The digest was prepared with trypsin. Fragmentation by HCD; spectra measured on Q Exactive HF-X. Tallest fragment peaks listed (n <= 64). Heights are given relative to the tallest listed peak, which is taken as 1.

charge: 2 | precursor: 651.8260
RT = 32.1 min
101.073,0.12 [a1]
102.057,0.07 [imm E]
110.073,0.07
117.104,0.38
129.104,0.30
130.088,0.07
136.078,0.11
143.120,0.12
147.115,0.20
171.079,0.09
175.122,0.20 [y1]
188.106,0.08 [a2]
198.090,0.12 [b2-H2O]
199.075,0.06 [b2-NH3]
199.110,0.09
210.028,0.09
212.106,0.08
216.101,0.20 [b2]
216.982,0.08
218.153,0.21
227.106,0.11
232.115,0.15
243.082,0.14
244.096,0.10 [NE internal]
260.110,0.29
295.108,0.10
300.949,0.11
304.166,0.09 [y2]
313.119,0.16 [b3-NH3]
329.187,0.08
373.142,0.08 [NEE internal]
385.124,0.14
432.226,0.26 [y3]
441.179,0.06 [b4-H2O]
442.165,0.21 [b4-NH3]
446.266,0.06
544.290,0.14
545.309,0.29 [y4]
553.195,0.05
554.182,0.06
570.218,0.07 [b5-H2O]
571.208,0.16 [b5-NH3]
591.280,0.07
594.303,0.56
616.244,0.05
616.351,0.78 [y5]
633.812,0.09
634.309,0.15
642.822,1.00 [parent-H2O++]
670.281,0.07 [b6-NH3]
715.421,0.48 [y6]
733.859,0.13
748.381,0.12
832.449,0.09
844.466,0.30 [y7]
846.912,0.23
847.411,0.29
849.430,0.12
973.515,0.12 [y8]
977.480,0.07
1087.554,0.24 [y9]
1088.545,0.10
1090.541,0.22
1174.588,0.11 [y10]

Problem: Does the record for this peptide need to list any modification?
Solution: No modification to report.

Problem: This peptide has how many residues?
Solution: Number of residues: 11.

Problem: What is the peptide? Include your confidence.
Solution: QSNEEVALQER (99%)

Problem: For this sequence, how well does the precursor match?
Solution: The m/z should be 651.8179 in theory, so the error is +12.5 ppm.